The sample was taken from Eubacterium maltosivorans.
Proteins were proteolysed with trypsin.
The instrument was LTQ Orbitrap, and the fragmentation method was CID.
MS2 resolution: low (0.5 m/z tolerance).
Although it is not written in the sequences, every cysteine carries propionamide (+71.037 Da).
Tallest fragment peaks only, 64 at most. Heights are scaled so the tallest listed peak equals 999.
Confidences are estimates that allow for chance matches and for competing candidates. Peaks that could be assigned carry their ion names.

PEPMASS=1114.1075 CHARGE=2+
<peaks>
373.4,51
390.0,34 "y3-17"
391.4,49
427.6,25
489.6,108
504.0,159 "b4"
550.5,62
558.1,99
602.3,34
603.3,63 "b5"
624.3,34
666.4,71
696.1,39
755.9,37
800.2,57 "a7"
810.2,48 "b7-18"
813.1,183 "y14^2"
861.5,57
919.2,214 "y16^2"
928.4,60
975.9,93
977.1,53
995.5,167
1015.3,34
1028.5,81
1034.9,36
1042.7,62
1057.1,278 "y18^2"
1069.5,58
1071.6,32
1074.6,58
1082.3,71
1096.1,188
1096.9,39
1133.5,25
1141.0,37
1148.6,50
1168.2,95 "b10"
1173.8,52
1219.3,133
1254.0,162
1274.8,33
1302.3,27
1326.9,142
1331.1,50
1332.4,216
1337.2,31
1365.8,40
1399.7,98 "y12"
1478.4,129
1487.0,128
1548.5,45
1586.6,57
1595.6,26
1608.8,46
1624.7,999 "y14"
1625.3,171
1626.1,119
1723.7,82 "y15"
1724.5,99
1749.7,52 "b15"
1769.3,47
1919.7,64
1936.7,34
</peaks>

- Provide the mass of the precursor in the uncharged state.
  Evaluating 2 × (m/z − 1.00728) gives 2226.200 Da.

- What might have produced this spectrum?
  NYILVPQPENKPENLAFIK
How sure: firm

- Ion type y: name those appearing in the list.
  y12, y14, y15, y16 and y18.

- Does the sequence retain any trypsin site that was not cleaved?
  No missed sites.

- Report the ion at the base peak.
  m/z 1624.7 = y14; the last 14 residues (PQPENKPENLAFIK), charge 1+.

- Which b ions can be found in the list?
  b4, b5, b10 and b15.